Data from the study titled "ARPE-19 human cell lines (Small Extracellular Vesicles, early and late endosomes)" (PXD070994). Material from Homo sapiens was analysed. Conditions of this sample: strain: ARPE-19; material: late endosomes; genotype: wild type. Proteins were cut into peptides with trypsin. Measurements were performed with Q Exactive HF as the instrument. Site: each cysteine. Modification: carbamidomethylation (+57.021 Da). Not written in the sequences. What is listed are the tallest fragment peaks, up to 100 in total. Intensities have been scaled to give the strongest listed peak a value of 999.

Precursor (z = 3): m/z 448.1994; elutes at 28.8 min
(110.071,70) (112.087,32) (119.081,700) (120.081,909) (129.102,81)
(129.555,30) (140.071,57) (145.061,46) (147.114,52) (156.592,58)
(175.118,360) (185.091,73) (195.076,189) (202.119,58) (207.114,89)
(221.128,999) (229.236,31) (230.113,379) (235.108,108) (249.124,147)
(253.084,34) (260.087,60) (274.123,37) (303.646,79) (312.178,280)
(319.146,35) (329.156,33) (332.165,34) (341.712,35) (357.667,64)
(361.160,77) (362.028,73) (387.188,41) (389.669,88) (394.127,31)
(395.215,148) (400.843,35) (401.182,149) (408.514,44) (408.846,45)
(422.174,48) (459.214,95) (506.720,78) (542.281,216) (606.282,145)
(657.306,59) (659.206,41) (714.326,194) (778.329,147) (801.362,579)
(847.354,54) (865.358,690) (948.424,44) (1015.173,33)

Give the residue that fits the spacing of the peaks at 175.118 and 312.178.
Gap: 137.060 | Match: histidine (H) | Residue mass: 137.059

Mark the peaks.
y1 (175.118), y2 (312.178), y2(2+) (156.592), y3 (459.214), y4 (606.282), y4(2+) (303.646), y5(2+) (361.160), y6 (778.329), y6(2+) (389.669), y7 (865.358), y8(2+) (506.720), b2 (230.113), y3-CH4SO (395.215), y4-CH4SO (542.281), y5-CH4SO (657.306), y6-CH4SO(2+) (357.667), y7-CH4SO (801.362), y7-H2O (847.354), a2 (202.119), int SG (145.061), int FS-CO (207.114), int TF-CO (221.128), int FS (235.108), int TF (249.124), int SGD (260.087), Imm-H (110.071), Imm-R-NH3 (112.087), Imm-F (120.081)

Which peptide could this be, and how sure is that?
TQTFSGDFM[+15.9949]HR
Match probability: 0.99